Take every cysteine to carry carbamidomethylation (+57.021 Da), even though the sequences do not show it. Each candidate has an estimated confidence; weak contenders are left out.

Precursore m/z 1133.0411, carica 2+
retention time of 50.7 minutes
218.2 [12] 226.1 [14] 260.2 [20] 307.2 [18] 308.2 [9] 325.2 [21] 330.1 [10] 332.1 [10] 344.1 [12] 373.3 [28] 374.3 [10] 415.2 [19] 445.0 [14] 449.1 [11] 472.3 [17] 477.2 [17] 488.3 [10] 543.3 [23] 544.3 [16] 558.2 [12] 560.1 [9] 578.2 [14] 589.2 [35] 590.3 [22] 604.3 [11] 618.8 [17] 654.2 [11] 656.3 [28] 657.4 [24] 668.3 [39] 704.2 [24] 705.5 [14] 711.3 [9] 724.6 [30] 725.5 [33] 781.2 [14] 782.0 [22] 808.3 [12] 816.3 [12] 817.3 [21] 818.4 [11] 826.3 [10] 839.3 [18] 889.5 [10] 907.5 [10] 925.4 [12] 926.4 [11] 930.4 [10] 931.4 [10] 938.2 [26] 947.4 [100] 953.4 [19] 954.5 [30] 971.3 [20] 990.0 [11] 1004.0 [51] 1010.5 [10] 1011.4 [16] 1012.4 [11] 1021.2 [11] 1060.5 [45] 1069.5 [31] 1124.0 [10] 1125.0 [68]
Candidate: [-17.0265]-QDLHTFTVLSQSTFTNEDAK (90%)
Calculated monoisotopic mass: 2264.0597 Da
Precursor mass error: +3.5 ppm
Cleavages seen: 5 of 19
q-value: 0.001
Protein: Asparagine synthetase [glutamine-hydrolyzing] 2 (asnH, P42113)
Residues: 291-310
Protein's organism: Bacillus subtilis
Order taken from the database: Q1-H4, V8-D18, A19-K20
Annotation: 218.2 -> y2 +AK | 477.2 -> b4 | 578.2 -> b5 +T | 725.5 -> b6 +F | 826.3 -> b7 +T | 558.2 -> y5-H2O | 560.1 -> b5-H2O | 808.3 -> b7-H2O | 449.1 -> a4 | 1010.5 -> a9 | 907.5 -> b8-H2O or y8-H2O | 925.4 -> y8 or b8 | 1124.0 -> parent-H2O 2+

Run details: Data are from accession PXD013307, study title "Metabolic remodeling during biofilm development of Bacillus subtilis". Taxonomy: Bacillus subtilis subsp. subtilis NCIB 3610 = ATCC 6051 = DSM 10. Sample conditions: strain: NCIB 3610; material: pellicle biofilm cells; time: 28 h. Peptides were produced with trypsin as the protease. These are HCD spectra. Fragment m/z values are accurate only to about 0.5.